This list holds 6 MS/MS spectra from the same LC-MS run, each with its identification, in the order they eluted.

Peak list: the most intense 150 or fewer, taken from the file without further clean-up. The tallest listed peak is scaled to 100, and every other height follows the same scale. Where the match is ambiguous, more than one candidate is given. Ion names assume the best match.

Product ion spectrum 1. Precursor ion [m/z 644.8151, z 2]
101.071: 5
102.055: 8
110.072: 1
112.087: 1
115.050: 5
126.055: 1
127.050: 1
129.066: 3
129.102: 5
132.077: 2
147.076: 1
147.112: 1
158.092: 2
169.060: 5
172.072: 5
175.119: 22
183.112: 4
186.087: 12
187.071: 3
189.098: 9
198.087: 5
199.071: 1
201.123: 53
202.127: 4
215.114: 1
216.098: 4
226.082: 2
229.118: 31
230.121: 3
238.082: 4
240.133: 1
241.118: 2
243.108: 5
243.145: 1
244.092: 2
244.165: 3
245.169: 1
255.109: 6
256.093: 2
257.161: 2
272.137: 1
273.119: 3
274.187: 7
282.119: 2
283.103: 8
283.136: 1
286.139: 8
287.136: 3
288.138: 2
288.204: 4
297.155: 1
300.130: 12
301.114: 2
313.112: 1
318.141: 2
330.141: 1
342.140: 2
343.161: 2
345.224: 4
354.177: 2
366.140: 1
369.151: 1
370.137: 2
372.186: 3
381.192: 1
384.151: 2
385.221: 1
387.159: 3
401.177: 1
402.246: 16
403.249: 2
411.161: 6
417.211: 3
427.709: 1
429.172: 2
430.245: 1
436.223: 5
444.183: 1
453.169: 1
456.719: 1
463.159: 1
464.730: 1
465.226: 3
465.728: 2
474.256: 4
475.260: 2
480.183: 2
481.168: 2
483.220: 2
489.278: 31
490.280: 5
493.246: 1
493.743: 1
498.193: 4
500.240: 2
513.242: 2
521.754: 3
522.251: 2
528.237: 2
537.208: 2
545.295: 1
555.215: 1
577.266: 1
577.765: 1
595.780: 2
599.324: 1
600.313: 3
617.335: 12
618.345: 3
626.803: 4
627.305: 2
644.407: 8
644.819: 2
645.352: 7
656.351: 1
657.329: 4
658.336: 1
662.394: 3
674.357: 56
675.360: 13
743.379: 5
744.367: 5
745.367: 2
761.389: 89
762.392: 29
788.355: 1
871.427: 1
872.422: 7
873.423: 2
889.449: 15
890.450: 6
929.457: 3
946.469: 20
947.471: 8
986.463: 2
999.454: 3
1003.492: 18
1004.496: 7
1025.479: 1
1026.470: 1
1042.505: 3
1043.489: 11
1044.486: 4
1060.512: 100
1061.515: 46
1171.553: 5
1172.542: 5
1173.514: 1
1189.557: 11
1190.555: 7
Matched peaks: 101.071 imm(Q), 102.055 imm(E), 112.087 imm(R-NH3), 115.050 GG internal, 129.066 GA internal, 158.092 y1-NH3, 169.060 EG-H2O internal, 172.072 GGG internal, 175.119 y1, 186.087 GQ internal, 187.071 EG internal, 198.087 QS-H2O internal, 201.123 a2, 202.127 a2 iso1, 216.098 QS internal, 226.082 EGG-H2O internal, 229.118 b2, 230.121 b2 iso1, 243.108 GGQ internal, 244.092 EGG internal, 255.109 GQS-H2O internal, 257.161 y2-NH3, 273.119 GQS internal, 274.187 y2, 286.139 b3, 300.130 GGGQ internal, 301.114 EGGG internal, 330.141 GGQS internal, 343.161 b4, 345.224 y3, 385.221 y4-NH3, 401.177 QSGQ internal, 402.246 y4, 403.249 y4 iso1, 436.223 y9-H2O^2+, 464.730 y10-H2O^2+, 465.226 y10-NH3^2+, 465.728 y10-NH3^2+ iso1, 489.278 y5, 490.280 y5 iso1, 493.246 y11-H2O^2+, 493.743 y11-H2O^2+ iso1, 521.754 y12-H2O^2+, 522.251 y12-H2O^2+ iso1, 528.237 b6, 599.324 y6-H2O, 600.313 y6-NH3, 617.335 y6, 618.345 y6 iso1, 644.819 precursor^2+, 656.351 y7-H2O, 657.329 y7-NH3, 658.336 y7-NH3 iso1, 674.357 y7, 675.360 y7 iso1, 743.379 y8-H2O, 744.367 y8-NH3, 745.367 y8-NH3 iso1, 761.389 y8, 762.392 y8 iso1, 872.422 y9-NH3, 873.423 y9-NH3 iso1, 889.449 y9, 890.450 y9 iso1, 946.469 y10, 947.471 y10 iso1, 986.463 y11-NH3, 1003.492 y11, 1004.496 y11 iso1, 1042.505 y12-H2O, 1043.489 y12-NH3, 1044.486 y12-NH3 iso1, 1060.512 y12, 1061.515 y12 iso1, 1171.553 y13-H2O, 1189.557 y13, 1190.555 y13 iso1
First choice: VEGGGQSGQSGAVR (prob. 99%)
Modifications: none | Explained intensity: 83% | Source protein: Small ribosomal subunit protein uS9m (MEDL_66550, A0A8S3VC88) | Precursor neutral mass: 1287.616 Da

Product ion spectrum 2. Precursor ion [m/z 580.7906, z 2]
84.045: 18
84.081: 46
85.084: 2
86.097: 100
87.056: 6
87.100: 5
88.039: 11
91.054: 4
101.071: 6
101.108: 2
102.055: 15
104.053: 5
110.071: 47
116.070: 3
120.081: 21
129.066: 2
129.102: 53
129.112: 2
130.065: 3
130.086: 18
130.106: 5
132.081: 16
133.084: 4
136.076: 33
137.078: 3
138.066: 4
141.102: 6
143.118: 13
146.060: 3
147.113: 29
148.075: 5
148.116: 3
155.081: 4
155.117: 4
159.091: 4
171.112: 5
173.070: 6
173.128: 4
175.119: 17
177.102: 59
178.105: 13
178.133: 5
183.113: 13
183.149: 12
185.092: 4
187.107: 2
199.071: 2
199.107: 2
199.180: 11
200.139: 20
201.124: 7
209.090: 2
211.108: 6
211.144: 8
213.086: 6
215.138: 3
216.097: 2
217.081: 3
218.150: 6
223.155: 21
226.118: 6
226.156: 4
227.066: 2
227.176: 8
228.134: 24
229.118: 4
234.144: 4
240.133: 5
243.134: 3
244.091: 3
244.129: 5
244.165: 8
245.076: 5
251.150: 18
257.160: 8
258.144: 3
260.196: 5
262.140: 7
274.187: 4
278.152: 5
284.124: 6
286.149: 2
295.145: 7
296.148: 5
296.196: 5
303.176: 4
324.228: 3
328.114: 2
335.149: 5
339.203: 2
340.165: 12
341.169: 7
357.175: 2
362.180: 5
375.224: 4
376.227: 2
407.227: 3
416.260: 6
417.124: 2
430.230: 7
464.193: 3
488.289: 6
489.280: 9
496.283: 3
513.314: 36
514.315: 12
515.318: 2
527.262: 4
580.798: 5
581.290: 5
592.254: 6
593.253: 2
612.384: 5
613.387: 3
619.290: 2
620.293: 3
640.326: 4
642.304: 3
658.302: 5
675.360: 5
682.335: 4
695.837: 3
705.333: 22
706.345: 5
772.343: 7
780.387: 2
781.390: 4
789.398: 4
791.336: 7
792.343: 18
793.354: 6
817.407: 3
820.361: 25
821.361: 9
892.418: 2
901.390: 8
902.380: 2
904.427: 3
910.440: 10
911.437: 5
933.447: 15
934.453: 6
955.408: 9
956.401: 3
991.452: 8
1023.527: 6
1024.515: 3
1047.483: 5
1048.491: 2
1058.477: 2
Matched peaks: 84.045 imm(E-H2O), 84.081 imm(K-NH3), 85.084 imm(K-NH3) iso1, 86.097 imm(L/I), 87.056 imm(N), 87.100 imm(L/I) iso1, 101.108 imm(K), 102.055 imm(E), 104.053 imm(M), 110.071 imm(H), 120.081 imm(F), 129.102 y1-H2O, 130.086 y1-NH3, 147.113 y1, 148.116 y1 iso1, 223.155 a2, 251.150 b2, 260.196 y2, 357.175 NEI internal, 362.180 b3-H2O, 527.262 b4, 658.302 b5, 772.343 b6, 781.390 y6, 892.418 y7-H2O, 901.390 b7, 910.440 y7, 911.437 y7 iso1, 1023.527 y8
First choice: HLEFMNEIK (prob. 98%)
Modifications: none | Explained intensity: 36% | Source protein: Kinesin light chain (MEDL_11661, A0A8S3QPN7) | Precursor neutral mass: 1159.567 Da

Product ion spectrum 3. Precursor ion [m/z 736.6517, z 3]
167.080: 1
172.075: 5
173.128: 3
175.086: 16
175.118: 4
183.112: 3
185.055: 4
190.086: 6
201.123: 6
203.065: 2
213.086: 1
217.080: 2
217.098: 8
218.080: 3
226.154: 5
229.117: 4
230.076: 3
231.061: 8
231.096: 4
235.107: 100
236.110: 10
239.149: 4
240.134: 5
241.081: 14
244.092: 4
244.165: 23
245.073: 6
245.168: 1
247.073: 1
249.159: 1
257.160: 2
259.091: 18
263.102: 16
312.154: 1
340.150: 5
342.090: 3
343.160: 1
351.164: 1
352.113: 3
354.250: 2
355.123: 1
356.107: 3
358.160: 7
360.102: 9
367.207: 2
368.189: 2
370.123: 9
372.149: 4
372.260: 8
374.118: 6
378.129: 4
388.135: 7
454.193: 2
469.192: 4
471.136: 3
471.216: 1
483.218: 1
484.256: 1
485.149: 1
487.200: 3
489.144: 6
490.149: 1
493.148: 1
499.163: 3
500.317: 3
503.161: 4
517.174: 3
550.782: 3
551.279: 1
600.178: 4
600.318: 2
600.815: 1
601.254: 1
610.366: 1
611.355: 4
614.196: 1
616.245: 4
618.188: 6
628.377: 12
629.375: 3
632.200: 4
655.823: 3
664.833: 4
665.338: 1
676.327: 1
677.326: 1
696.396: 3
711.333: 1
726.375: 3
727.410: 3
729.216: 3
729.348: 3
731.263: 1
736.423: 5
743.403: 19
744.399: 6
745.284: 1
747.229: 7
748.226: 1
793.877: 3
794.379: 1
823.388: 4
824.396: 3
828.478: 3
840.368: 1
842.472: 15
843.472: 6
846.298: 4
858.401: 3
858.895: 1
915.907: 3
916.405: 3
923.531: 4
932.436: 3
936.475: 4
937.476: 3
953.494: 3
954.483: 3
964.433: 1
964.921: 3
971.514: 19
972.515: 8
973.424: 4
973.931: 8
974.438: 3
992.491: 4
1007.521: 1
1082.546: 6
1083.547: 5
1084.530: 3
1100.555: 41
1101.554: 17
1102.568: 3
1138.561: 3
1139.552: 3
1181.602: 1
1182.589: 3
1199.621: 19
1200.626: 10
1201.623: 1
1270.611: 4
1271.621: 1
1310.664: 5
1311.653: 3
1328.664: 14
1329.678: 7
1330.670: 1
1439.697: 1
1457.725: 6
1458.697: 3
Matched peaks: 201.123 EV-CO internal, 203.065 DD-CO internal, 226.154 y2-H2O, 229.117 EV internal, 231.061 DD internal, 231.096 EE-CO internal, 235.107 a2, 236.110 a2 iso1, 241.081 EE-H2O internal, 244.092 DQ internal, 244.165 y2, 245.168 y2 iso1, 257.160 QK internal, 259.091 EE internal, 263.102 b2, 340.150 EEV-H2O internal, 342.090 DDE-H2O internal, 343.160 VDQ internal, 354.250 y3-H2O, 356.107 DEE-H2O internal, 358.160 EEV internal, 360.102 DDE internal, 370.123 EEE-H2O internal, 372.149 DQQ internal, 372.260 y3, 374.118 DEE internal, 378.129 b3, 388.135 EEE internal, 471.216 VDQQ internal, 487.200 EEEV internal, 489.144 DDEE internal, 490.149 DDEE internal iso1, 500.317 y4, 503.161 DEEE internal, 517.174 EEEE internal, 550.782 y9^2+, 551.279 y9^2+ iso1, 600.318 y10^2+, 600.815 y10^2+ iso1, 611.355 y5-NH3, 628.377 y5, 629.375 y5 iso1, 664.833 y11^2+, 665.338 y11^2+ iso1, 726.375 y6-NH3, 743.403 y6, 793.877 y13^2+, 794.379 y13^2+ iso1, 842.472 y7, 843.472 y7 iso1, 858.401 y14^2+, 858.895 y14^2+ iso1, 915.907 y15^2+, 916.405 y15^2+ iso1, 953.494 y8-H2O, 954.483 y8-NH3, 964.921 y16-NH3^2+, 971.514 y8, 972.515 y8 iso1, 973.424 y16^2+, 973.931 y16^2+ iso1, 974.438 y16^2+ iso2, 1082.546 y9-H2O, 1083.547 y9-H2O iso1, 1100.555 y9, 1101.554 y9 iso1, 1181.602 y10-H2O, 1182.589 y10-NH3, 1199.621 y10, 1200.626 y10 iso1, 1201.623 y10 iso2, 1310.664 y11-H2O, 1328.664 y11, 1329.678 y11 iso1, 1330.670 y11 iso2, 1439.697 y12-H2O, 1457.725 y12
First choice: DFDDEEEEVEEVDQQKPK (prob. 99%)
Modifications: none | Explained intensity: 72% | Source protein: Malectin-B,Malectin-A,Malectin (MEDL_4312, A0A8S3Q367) | Precursor neutral mass: 2206.933 Da

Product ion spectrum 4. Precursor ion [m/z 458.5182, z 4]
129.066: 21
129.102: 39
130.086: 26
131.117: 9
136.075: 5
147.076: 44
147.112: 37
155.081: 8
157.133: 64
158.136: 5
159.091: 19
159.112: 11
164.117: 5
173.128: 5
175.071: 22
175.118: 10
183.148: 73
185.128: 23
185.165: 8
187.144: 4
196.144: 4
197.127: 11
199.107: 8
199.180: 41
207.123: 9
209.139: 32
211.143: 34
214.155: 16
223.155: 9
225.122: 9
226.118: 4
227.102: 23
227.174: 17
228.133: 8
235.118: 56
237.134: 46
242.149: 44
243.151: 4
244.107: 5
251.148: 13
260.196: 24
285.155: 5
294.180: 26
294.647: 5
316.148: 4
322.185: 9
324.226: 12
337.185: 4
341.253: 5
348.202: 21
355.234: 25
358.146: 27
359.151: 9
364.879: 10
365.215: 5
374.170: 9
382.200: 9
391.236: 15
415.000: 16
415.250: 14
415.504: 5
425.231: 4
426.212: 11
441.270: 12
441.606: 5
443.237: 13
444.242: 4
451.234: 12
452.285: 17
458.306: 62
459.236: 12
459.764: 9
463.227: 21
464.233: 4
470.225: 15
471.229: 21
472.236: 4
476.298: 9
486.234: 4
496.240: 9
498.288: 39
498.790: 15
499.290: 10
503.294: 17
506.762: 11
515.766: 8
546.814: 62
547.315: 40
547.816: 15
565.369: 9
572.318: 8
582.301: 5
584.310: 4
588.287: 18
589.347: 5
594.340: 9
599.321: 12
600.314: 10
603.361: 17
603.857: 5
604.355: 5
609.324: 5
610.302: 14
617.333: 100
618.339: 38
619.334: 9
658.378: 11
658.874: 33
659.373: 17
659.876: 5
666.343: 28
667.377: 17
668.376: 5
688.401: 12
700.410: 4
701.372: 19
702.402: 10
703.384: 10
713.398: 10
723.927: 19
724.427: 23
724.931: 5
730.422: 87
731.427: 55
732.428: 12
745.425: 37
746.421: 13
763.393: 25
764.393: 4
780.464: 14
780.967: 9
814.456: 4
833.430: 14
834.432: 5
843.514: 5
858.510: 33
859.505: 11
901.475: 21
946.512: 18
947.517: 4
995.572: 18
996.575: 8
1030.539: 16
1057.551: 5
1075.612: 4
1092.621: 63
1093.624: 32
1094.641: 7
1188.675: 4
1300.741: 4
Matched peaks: 129.102 y1-H2O, 130.086 y1-NH3, 147.076 a2, 147.112 y1, 175.071 b2, 260.196 y2, 324.226 PLL internal, 348.202 LPH internal, 355.234 LLQ internal, 364.879 y9^3+, 365.215 y9^3+ iso1, 374.170 EML internal, 391.236 y3, 415.000 y14^4+, 415.250 y14^4+ iso1, 415.504 y14^4+ iso2, 452.285 PLLQ internal, 471.229 PEML internal, 472.236 PEML internal iso1, 476.298 PHIK internal, 486.234 KPEM internal, 498.288 b5, 499.290 b5 iso1, 546.814 y9^2+, 547.315 y9^2+ iso1, 547.816 y9^2+ iso2, 565.369 PLLQL internal, 599.321 y5-H2O, 603.361 y10^2+, 603.857 y10^2+ iso1, 604.355 y10^2+ iso2, 609.324 b6-NH3, 617.333 y5, 618.339 y5 iso1, 658.378 y11-H2O^2+, 658.874 y11-NH3^2+, 659.373 y11-NH3^2+ iso1, 659.876 y11-NH3^2+ iso2, 723.927 y12^2+, 724.427 y12^2+ iso1, 724.931 y12^2+ iso2, 745.425 y6, 780.464 y13^2+, 780.967 y13^2+ iso1, 858.510 y7, 995.572 y8, 996.575 y8 iso1, 1092.621 y9, 1093.624 y9 iso1, 1188.675 y10-NH3
First choice: SSPLLQLPHIKPEMLK (prob. 99%)
Modifications: none | Explained intensity: 41% | Source protein: SEC63 (MEDL_59990, A0A8S3V030) | Precursor neutral mass: 1830.044 Da

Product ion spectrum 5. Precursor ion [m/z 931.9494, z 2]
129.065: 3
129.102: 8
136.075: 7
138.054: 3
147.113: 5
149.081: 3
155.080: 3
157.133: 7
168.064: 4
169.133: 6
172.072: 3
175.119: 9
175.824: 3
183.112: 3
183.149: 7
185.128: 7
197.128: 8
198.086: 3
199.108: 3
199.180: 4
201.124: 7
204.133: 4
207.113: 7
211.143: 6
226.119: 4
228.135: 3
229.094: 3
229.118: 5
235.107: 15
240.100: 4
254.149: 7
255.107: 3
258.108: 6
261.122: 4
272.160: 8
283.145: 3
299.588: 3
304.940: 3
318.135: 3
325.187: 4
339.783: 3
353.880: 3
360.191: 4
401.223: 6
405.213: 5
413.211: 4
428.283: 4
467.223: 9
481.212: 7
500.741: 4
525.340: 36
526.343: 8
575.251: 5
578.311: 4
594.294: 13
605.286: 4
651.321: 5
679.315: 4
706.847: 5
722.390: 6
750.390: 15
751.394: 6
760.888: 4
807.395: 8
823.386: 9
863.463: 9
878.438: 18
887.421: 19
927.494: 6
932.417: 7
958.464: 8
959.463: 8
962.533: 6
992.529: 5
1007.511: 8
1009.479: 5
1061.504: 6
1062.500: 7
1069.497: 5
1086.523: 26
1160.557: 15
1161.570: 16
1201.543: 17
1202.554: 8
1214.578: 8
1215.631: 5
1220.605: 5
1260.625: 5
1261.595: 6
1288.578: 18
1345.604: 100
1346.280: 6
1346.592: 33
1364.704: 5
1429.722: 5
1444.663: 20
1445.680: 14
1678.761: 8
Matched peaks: 136.075 imm(Y), 157.133 a2, 175.119 y1, 185.128 b2, 254.149 b3-H2O, 272.160 b3, 401.223 b4-H2O, 467.223 y3, 887.421 y7, 958.464 y8, 959.463 y8 iso1, 1069.497 y9-NH3, 1086.523 y9, 1201.543 y10, 1202.554 y10 iso1, 1288.578 y11, 1345.604 y12, 1444.663 y13, 1678.761 y15
First choice: AISFVGSDQAGSYIYER (prob. 99%)
Modifications: none | Explained intensity: 36% | Precursor neutral mass: 1861.884 Da

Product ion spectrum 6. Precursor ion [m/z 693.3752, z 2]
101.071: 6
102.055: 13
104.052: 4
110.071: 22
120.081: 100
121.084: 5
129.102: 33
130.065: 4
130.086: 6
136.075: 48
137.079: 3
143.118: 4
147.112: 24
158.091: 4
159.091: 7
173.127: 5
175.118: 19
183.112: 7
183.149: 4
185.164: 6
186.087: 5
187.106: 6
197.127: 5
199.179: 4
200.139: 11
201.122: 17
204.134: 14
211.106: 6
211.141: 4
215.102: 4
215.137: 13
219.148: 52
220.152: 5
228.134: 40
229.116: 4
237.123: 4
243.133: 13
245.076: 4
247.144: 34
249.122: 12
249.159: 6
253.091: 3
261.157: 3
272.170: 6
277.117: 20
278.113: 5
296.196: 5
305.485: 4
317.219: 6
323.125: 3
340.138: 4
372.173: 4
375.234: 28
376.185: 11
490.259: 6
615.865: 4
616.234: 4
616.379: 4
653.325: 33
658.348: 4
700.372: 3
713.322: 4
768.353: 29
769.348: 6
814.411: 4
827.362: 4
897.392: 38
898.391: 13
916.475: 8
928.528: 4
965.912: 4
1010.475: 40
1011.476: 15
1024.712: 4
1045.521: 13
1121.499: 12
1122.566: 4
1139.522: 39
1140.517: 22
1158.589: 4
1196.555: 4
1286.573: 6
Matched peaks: 101.071 imm(Q), 102.055 imm(E), 129.102 y1-H2O, 130.086 y1-NH3, 147.112 y1, 159.091 imm(W), 187.106 y2-NH3, 200.139 a2, 204.134 y2, 211.106 b2-NH3, 228.134 b2, 317.219 y3, 616.379 y5, 916.475 y8, 1045.521 y9, 1158.589 y10
First choice: INIEDGQWIIGK (prob. 99%)
Modifications: none | Explained intensity: 19% | Source protein: COR domain-containing protein (MEDL_432, A0A8S3PM95) | Precursor neutral mass: 1384.736 Da
Probably co-isolated: VFELEDYDSLR (2+), giving 175.118 y1, 247.144 b2, 375.234 y3, 376.185 b3, 490.259 y4, 653.325 y5, 768.353 y6, 897.392 y7, 1010.475 y8, 1139.522 y9

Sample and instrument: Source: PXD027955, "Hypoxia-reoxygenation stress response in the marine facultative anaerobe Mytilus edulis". The sample was prepared from Mytilus edulis. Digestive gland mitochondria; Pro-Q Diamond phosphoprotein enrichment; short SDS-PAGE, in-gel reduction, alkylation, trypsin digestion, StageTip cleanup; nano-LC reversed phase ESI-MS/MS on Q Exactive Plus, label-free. Sample details: material: digestive gland mitochondria; extract: phosphoprotein enrichment; treatment: hypoxia-reoxygenation (10 min anoxia, 15 min reoxygenation). Enzymatic digestion was performed using trypsin.